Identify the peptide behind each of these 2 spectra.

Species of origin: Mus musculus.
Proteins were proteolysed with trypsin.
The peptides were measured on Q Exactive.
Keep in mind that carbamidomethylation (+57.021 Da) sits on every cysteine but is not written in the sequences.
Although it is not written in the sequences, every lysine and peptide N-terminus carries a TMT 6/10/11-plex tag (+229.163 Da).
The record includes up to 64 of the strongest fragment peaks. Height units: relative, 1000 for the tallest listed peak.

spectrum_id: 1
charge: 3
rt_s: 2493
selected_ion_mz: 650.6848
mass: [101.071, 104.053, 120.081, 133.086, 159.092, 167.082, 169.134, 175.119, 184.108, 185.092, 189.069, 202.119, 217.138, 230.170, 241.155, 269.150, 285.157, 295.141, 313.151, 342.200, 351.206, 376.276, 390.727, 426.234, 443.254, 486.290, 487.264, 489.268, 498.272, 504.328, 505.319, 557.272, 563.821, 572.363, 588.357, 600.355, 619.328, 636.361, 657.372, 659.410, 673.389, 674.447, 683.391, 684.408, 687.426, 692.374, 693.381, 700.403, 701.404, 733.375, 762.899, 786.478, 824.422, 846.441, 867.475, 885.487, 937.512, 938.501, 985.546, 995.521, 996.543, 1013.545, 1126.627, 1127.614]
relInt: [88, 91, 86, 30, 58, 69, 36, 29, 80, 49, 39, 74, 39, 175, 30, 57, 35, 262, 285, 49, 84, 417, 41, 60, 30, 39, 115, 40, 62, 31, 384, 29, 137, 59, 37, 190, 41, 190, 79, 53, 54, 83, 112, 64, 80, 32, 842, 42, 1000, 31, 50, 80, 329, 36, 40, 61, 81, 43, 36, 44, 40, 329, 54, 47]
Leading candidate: EQLTPSQLMGMEK
Confidence: very strong
Lower-ranked matches: none
Interpreted peaks:
m/z 101.071: immonium Q
m/z 104.053: immonium M
m/z 167.082: internal-PS-H2O
m/z 185.092: internal-PS
m/z 189.069: internal-MG
m/z 230.170: intact tag
m/z 295.141: internal-PSQ-H2O
m/z 313.151: internal-PSQ
m/z 376.276: y_1
m/z 426.234: internal-PSQL
m/z 505.319: y_2
m/z 557.272: internal-PSQLM
m/z 572.363: a_3
m/z 600.355: b_3
m/z 619.328: y_3-NH3
m/z 636.361: y_3
m/z 683.391: b_4-H2O
m/z 693.381: y_4
m/z 701.404: b_4
m/z 824.422: y_5
m/z 867.475: b_6-H2O
m/z 885.487: b_6
m/z 937.512: y_6
m/z 985.546: a_7
m/z 1013.545: b_7
m/z 1126.627: b_8

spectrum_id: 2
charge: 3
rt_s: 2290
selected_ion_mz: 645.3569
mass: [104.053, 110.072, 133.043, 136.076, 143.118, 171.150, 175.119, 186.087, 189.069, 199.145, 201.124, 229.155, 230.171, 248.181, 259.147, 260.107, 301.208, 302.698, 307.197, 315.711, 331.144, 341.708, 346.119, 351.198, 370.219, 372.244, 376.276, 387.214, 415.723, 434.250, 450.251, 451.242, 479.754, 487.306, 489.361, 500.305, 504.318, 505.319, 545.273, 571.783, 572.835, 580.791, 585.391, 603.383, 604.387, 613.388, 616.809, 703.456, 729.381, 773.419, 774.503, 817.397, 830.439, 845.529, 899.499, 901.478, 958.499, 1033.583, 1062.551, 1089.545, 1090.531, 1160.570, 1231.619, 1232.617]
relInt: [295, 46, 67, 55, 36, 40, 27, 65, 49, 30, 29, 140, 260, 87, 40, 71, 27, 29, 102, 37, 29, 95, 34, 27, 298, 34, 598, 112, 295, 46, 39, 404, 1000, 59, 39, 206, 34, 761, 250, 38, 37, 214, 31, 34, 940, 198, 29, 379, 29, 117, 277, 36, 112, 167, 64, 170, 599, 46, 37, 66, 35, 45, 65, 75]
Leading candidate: AAQLCGAGMAAVVEK
Confidence: very strong
Lower-ranked matches: none
Interpreted peaks:
m/z 104.053: immonium M
m/z 133.043: immonium C(cam)
m/z 171.150: internal-VV-CO
m/z 186.087: internal-GAG
m/z 189.069: internal-GM
m/z 199.145: internal-VV
m/z 230.171: intact tag
m/z 260.107: internal-AGM
m/z 301.208: b_1
m/z 302.698: y_3++
m/z 331.144: internal-LCG
m/z 346.119: internal-CGAG
m/z 372.244: b_2
m/z 376.276: y_1
m/z 487.306: y_2-H2O
m/z 500.305: b_3
m/z 505.319: y_2
m/z 585.391: a_4
m/z 604.387: y_3
m/z 613.388: b_4
m/z 703.456: y_4
m/z 773.419: b_5
m/z 830.439: b_6
m/z 845.529: y_6
m/z 901.478: b_7
m/z 958.499: b_8
m/z 1033.583: y_8
m/z 1089.545: b_9
m/z 1160.570: b_10
m/z 1231.619: b_11
m/z 1232.617: b_11 iso1